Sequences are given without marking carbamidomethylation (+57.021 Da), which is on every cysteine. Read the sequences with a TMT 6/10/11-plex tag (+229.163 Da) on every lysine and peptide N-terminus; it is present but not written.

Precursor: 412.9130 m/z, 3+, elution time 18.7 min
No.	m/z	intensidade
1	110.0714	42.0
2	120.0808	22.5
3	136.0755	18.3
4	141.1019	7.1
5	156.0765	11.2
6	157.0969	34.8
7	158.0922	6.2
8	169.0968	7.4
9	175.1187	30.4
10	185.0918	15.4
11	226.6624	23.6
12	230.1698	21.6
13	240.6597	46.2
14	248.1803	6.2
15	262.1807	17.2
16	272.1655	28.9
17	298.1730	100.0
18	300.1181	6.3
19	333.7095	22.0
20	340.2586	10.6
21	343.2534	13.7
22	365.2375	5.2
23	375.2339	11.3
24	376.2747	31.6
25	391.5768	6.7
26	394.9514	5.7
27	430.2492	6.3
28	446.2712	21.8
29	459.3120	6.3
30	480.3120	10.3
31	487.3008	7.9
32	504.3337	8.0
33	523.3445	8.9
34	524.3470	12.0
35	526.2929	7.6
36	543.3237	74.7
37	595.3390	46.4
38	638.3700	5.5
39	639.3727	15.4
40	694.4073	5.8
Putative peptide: LHDVPATVR (very strong, 99%)
Modifications: only the fixed ones | Elemental formula: C52[13C]4H94N15[15N]O15 | Calculated mass: 1235.7189 Da | Mass error: -1.4 ppm | Backbone bonds with an ion: 7 of 8 | Neutral mass: 1235.717 Da
Identified fragments: H immonium = 110.0714, internal PA-CO = 141.1019, y1-NH3 = 158.0922, internal PA = 169.0968, y1 = 175.1187, tag ion = 230.1698, b2^2 = 240.6597, y5^2 = 272.1655, b3^2 = 298.1730, b1 = 343.2534, y3 = 375.2339, y4 = 446.2712, b2 = 480.3120, y5-NH3 = 526.2929, y5 = 543.3237, b3 = 595.3390, b4 = 694.4073

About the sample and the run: The biological source of the sample is Oceanidesulfovibrio marinus. Sample conditions: run type: fraction series; strain: CS1; material: cells. The peptides come from proteins digested with trypsin. Recorded with HCD fragmentation (instrument: Q Exactive Plus).